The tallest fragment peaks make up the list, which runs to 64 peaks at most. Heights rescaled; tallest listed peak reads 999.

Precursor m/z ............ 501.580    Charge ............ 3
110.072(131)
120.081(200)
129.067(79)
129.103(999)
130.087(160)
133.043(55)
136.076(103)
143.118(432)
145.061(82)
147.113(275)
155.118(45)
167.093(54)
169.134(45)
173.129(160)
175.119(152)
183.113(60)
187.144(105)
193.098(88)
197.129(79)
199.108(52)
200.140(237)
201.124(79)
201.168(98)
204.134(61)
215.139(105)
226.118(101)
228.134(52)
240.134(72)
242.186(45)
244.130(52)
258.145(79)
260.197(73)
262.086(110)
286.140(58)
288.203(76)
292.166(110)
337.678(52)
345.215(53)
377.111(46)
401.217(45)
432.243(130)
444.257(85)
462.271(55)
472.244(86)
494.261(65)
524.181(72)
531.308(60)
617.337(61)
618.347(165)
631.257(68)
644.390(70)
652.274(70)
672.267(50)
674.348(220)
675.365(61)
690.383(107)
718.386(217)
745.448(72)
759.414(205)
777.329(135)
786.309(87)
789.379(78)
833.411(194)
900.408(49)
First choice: (+57.02)-TNHFDNVDDKIK 0.15; TNH(+57.02)FDNVDDKIK 0.15; TNHFD(+57.02)NVDDKIK 0.05
Same sequence; the site is what is uncertain.
Precursor neutral mass: 1501.718 Da
Fragment ions (first sequence):
147.113,y1
260.197,y2
618.347,y5
129.103,y1-H2O
130.087,y1-NH3
242.186,y2-H2O
110.072,imm(H)
120.081,imm(F)

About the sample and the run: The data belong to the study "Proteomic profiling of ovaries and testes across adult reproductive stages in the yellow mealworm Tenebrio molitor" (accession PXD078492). Source species: Tenebrio molitor. Recorded for this sample: material: ovary; time: 1 days post-eclosion. For digestion, trypsin was used. MS2 spectra: HCD, acquired on Q Exactive HF.